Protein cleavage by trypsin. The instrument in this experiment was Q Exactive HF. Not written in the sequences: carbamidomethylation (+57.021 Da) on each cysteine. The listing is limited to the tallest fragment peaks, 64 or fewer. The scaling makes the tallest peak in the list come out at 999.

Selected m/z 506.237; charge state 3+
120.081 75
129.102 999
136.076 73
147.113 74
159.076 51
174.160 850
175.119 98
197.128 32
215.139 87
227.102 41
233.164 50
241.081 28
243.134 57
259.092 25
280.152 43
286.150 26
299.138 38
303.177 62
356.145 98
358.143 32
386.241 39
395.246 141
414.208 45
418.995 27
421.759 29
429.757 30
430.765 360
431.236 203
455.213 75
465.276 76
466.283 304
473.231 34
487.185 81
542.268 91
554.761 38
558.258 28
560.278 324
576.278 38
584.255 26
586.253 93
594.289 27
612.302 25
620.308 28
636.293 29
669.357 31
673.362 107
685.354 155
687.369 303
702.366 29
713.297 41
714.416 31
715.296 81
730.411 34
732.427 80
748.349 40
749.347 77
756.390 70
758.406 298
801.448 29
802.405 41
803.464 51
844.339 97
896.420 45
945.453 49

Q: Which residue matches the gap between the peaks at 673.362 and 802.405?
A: The residue matching the gap of 129.043 is glutamate (E), residue mass 129.043.

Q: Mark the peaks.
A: 175.119 -> y1 +R; 303.177 -> y2 +Q; 431.236 -> y3 +Q; 560.278 -> y4 +E; 673.362 -> y5 +L; 802.405 -> y6 +E; 358.143 -> b3 +MPE; 487.185 -> b4 +E; 586.253 -> b5 +V; 715.296 -> b6 +E; 844.339 -> b7 +E; 286.150 -> y2-NH3; 414.208 -> y3-NH3; 542.268 -> y4-H2O; 636.293 -> y10-NH3 2+; 558.258 -> a5; 356.145 -> internal PEE; 455.213 -> internal PEEV; 584.255 -> internal PEEVE; 713.297 -> internal PEEVEE

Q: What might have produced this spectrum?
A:
1. MPEEVEELEQQR | 99%